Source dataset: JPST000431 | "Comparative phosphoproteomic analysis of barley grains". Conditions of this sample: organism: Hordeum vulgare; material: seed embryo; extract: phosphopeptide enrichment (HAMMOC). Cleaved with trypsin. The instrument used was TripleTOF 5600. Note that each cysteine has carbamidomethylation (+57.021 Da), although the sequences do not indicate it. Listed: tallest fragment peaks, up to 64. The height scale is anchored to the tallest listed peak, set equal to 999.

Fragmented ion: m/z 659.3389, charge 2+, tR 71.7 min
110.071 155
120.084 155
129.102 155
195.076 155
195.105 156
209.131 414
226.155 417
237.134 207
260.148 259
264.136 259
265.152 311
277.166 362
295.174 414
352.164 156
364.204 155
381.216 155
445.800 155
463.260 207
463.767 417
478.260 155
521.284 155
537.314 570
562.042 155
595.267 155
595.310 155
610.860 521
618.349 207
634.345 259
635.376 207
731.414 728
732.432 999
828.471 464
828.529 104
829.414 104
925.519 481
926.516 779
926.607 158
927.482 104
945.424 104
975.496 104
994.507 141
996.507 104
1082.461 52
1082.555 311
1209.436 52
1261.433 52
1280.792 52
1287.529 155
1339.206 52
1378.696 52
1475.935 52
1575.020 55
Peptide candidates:
1) KPS(ph)PPPPPPPAR, probability 90%
Modified residues: phosphorylation on S3
Chemical formula: C58H93N16O17P
Monoisotopic mass: 1316.6642 Da
Explained intensity: 30%
Bond coverage: 5 of 11
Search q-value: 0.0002
Observed mass: 1316.663 Da
Order taken from the database: K1-P2, P8-R12
What each peak is: 209.131 = b2-NH3, 226.155 = b2, 295.174 = b3-H3PO4, 463.260 = y9++, 537.314 = y5, 731.414 = y7, 828.471 = y8, 925.519 = y9